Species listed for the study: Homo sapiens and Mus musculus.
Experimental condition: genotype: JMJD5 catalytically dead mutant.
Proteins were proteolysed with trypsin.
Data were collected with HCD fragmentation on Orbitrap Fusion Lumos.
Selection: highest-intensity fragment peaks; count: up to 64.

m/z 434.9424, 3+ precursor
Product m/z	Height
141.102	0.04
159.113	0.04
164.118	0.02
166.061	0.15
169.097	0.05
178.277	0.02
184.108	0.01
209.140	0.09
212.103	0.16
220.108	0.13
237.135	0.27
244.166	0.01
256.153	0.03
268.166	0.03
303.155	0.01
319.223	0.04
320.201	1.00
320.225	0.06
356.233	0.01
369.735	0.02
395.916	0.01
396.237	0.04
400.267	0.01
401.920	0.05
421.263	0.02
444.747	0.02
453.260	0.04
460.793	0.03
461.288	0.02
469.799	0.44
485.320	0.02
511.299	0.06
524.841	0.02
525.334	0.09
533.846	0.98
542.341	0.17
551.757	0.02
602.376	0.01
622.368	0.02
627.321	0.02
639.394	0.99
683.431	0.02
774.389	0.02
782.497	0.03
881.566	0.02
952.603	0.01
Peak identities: 533.846 y9^2, 237.135 b2, 525.334 y9-17^2, 209.140 a2, 401.920 y10^3, 782.497 y6-17, 268.166 internal PAV, 485.320 y8^2, 683.431 y5-17, 881.566 y7-17, 952.603 y8-17, 400.267 y6^2, 356.233 y9^3, 602.376 y10^2
Peptide: VHPAVVIRQRK (highly likely)
Modifications: none
Chemical formula: C58H103N21O13
Error: +0.7 ppm
Intensity explained: 30%
Cleavages seen: 4 of 10
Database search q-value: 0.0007